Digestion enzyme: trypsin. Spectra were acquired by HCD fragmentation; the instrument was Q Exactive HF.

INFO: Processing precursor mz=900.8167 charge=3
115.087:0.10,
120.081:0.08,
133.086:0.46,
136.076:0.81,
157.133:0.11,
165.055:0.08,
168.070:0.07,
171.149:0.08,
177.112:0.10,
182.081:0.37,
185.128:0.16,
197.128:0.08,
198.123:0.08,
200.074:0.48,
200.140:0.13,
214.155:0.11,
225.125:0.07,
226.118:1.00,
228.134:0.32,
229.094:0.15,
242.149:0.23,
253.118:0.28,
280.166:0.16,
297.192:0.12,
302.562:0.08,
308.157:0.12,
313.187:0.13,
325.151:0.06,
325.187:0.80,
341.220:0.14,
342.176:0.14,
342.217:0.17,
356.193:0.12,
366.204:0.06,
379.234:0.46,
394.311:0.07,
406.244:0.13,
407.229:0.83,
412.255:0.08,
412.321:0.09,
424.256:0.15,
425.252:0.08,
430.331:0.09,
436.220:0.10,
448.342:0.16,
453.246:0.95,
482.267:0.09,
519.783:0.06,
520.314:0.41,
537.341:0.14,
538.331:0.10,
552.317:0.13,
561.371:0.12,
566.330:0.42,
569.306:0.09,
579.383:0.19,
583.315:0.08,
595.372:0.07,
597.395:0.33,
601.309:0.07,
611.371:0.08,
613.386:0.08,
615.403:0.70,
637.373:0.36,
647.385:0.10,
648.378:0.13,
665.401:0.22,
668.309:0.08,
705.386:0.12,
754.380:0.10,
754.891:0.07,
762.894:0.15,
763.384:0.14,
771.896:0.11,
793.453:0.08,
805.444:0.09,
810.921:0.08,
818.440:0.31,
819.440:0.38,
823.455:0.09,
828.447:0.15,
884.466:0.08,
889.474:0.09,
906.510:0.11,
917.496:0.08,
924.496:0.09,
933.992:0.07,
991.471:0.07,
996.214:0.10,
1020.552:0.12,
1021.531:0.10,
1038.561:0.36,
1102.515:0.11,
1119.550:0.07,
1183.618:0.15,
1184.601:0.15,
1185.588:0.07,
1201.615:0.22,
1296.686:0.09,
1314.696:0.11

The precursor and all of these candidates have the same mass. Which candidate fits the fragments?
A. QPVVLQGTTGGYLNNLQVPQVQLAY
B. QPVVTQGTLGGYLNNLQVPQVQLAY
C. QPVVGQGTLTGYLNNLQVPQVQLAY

It is A, QPVVLQGTTGGYLNNLQVPQVQLAY.

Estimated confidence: 0.99
Annotation:
136.08,immonium Y
157.13,LA-CO internal
182.08,y1
185.13,LA internal
197.13,PV internal
198.12,a2
200.14,LN-CO internal
214.16,LQ-CO internal
226.12,b2
228.13,LN internal
229.09,NN internal
242.15,LQ internal
253.12,y2
297.19,a3
308.16,b3-NH3
313.19,QLA internal
325.19,b3
341.22,VLQ internal
342.18,LNN internal
356.19,NLQ internal
366.20,y3
406.24,b4-H2O
407.23,b4-NH3
412.26,VQLA internal
424.26,b4
453.25,QVPQ internal
520.31,b5-NH3
537.34,b5
566.33,PQVQL internal
647.39,b6-H2O
648.38,b6-NH3
665.40,b6
705.39,b7-NH3
805.44,b8-H2O
818.44,y7
823.46,b8
906.51,b9-H2O
917.50,y8
1020.55,b11-H2O
1021.53,b11-NH3
1038.56,b11
1183.62,b12-H2O
1184.60,b12-NH3
1201.62,b12
1296.69,b13-H2O
1314.70,b13